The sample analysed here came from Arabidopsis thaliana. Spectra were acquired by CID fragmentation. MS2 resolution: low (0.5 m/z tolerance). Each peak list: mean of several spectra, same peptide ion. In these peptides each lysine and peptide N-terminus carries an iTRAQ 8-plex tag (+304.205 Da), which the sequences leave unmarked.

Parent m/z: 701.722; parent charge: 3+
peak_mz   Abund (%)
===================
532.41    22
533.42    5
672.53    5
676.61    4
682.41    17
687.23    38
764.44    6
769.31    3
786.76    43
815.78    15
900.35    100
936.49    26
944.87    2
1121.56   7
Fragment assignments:
687.23: y12++
786.76: y14++ +PT
532.41: b2 +LN
815.78: b12++
936.49: b14++ +LE
676.61: b10-H2O++
533.42: b2 13C
Likeliest peptide: LNPTPRPTTSPYLEGR
Assignment confidence: fairly confident, 90%
Modified residues: only the fixed ones | Formula: C86[13C]7H151N26[15N]O28 | Monoisotopic mass: 2102.1427 Da | Taxon: Arabidopsis thaliana | Residues the ladder does not order: L1-N2, P3-T4, P5-Y12, L13-E14, G15-R16